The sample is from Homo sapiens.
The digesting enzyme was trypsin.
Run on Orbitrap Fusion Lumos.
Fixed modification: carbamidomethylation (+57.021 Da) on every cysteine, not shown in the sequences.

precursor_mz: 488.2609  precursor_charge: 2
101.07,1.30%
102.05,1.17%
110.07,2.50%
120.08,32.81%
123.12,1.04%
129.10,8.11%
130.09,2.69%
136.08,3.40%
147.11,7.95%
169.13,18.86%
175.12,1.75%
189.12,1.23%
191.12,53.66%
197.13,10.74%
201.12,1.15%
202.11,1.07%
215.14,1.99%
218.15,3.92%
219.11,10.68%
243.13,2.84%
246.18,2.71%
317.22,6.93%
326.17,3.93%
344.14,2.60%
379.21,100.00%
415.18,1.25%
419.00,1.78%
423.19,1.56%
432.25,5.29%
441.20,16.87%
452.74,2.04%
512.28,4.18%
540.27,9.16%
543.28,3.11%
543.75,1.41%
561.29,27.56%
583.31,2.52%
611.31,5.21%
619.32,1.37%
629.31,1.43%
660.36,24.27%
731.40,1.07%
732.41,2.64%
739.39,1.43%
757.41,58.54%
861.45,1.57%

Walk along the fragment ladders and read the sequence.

Precursor at m/z 488.2609 and 2+, hence neutral mass 974.507 Da.

Here is the y series, read from the C-terminus and starting from water plus a proton (19.018):
y1 147.11: +128.09 = K
y2 218.15: +71.04 = A
y3 317.22: +99.07 = V
y4 432.25: +115.03 = D
y5 561.29: +129.04 = E
y6 660.36: +99.07 = V
y7 757.41: +97.05 = P
The whole peptide (MH+) lies 218.10 above the last y ion, matching a gap that may be A + F (this step gives no order)

Partial sequence: {218.10}PVEDVAK.

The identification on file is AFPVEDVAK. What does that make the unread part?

Gap 218.10 -> AF (218.106)
Whole peptide: calculated 974.507 Da, measured 974.507.

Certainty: 0.99
Labelled peaks:
* 147.11 = y1
* 218.15 = y2
* 317.22 = y3
* 432.25 = y4
* 561.29 = y5
* 660.36 = y6
* 757.41 = y7
* 379.21 = y7^2+
* 452.74 = y8^2+
* 219.11 = b2
* 129.10 = y1-H2O
* 130.09 = y1-NH3
* 201.12 = y2-NH3
* 543.28 = y5-H2O
* 739.39 = y7-H2O
* 191.12 = a2
* 169.13 = int PV-CO
* 197.13 = int PV
* 326.17 = int PVE
* 344.14 = int VED
* 415.18 = int EDVA
* 441.20 = int PVED
* 540.27 = int PVEDV
* 611.31 = int PVEDVA
* 102.05 = immonium E
* 120.08 = immonium F